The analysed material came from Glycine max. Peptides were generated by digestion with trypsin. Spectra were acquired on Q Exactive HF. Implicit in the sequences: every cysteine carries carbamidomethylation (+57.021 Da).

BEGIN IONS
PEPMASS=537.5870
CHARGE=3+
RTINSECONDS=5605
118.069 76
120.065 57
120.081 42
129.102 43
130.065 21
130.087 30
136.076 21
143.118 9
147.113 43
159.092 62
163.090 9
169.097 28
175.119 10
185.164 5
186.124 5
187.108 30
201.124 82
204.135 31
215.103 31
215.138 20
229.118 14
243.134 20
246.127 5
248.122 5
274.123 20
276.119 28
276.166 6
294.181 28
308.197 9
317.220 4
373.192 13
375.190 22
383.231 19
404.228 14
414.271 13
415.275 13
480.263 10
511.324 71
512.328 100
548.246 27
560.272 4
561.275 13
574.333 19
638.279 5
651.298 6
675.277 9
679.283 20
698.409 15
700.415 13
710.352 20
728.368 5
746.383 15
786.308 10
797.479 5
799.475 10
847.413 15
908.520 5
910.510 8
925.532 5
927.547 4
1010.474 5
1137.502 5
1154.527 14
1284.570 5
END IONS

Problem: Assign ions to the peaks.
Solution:
147.113	y(1) +K
294.181	y(2) +F
480.263	y(3) +W
710.352	y(5) +TE
847.413	y(6) +H
1010.474	y(7) +Y
1154.527	y(9) +GS
215.103	b(2) +VD
129.102	y(1)-H2O
130.087	y(1)-NH3
1137.502	y(9)-NH3
187.108	a(2)
120.081	immonium F
136.076	immonium Y
159.092	immonium W

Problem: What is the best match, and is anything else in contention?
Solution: VDIEGSYHTEWFK, probability 99%
Further peaks fit a co-eluting peptide: DRFEMWGDGLQTR (3+, m/z 537.59): y(1) 175.119, y(2) 276.166, y(3) 404.228, b(4) 548.246, y(5) 574.333, b(5) 679.283, y(7) 746.383